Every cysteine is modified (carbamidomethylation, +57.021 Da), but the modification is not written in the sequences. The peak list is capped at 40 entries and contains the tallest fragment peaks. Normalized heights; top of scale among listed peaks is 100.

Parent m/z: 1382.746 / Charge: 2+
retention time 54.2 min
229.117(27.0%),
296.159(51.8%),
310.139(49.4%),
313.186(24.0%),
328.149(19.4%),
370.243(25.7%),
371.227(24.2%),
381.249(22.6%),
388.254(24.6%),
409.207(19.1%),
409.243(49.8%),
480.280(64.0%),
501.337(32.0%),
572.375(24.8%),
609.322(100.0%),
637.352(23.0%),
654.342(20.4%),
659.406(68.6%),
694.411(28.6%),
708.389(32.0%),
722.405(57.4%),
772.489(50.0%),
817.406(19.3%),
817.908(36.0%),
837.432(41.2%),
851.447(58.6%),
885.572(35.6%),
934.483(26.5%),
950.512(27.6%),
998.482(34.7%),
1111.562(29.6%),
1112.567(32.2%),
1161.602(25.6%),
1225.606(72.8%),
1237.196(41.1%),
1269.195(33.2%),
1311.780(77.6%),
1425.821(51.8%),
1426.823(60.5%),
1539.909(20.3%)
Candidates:
1. VEPPTLAEIEM(ox)INPETVIISAIQLK, confident
Molecular formula: C124H210N28O40S
Calculated monoisotopic mass: 2763.4980 Da
Intensity explained: 63%
Bonds covered: 13 of 24
Taxon: Flavobacterium johnsoniae
Ion assignments: 388.254 = y3, 501.337 = y4, 572.375 = y5, 659.406 = y6, 772.489 = y7, 885.572 = y8, 1311.780 = y12, 1425.821 = y13, 229.117 = b2, 637.352 = b6, 708.389 = b7, 837.432 = b8, 950.512 = b9, 370.243 = y3-H2O, 371.227 = y3-NH3, 296.159 = int. PPT, 310.139 = int. PET-H2O, 313.186 = int. AIQ, 328.149 = int. PET, 409.243 = int. PPTL, 480.280 = int. PPTLA, 609.322 = int. PPTLAE, 1426.823 = y13 isotope

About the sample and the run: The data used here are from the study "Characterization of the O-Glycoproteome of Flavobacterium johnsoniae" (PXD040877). Biological source: Flavobacterium johnsoniae UW101. Experimental condition: strain: UW101; material: soluble fraction; extract: SDS-PAGE gel bands, trypsin digest. Proteins were proteolysed with trypsin. The spectra were recorded on Orbitrap Fusion Lumos.